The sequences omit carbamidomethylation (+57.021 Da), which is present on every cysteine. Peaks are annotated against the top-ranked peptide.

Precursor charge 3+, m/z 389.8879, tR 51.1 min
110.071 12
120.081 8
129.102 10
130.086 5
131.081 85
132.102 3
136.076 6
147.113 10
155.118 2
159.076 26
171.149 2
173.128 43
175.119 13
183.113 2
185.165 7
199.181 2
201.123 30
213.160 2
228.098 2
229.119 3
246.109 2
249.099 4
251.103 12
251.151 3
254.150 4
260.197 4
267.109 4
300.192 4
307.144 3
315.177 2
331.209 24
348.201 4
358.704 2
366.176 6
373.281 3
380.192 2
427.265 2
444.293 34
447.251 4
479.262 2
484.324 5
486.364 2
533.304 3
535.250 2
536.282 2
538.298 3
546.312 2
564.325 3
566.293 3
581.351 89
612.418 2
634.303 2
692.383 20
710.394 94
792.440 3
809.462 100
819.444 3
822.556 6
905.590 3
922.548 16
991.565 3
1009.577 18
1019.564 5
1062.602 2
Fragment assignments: 175.119: y1 +R, 331.209: y3 +GV, 444.293: y4 +L, 581.351: y5 +H, 710.394: y6 +E, 809.462: y7 +V, 922.548: y8 +L, 1009.577: y9 +S, 159.076: b2 +SA, 246.109: b3 +S, 427.265: y4-17, 564.325: y5-17, 692.383: y6-18, 792.440: y7-17, 991.565: y9-18, 1062.602: y10-18, 228.098: b3-18, 131.081: a2, 173.128: SL-28 internal, 183.113: SL-18 internal, 185.165: LV-28 internal, 201.123: SL internal, 213.160: LV internal, 229.119: VE internal, 249.099: EH-18 internal, 251.151: HL internal, 267.109: EH internal, 300.192: SLV internal, 366.176: VEH internal, 380.192: EHL internal, 479.262: LVEH internal, 110.071: imm. H
Candidate: SASLVEHLGVR - confident, 99%
Molecular formula: C50H86N16O16
Precursor error: +0.9 ppm
Share of listed intensity explained: 84%
Cleavages seen: 8 of 10
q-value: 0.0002
Neutral mass: 1166.642 Da
Stretches of unproven order: S1-A2, G9-V10

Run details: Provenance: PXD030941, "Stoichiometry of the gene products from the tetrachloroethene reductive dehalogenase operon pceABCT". Cell-free extracts and soluble and membrane fractions from cultures grown on H2 with tetrachloroethene were analysed by discovery shotgun proteomics. These runs guided peptide selection for a targeted, heavy-peptide quantification. Cleavage enzyme: trypsin. MS used: Orbitrap Exploris 480.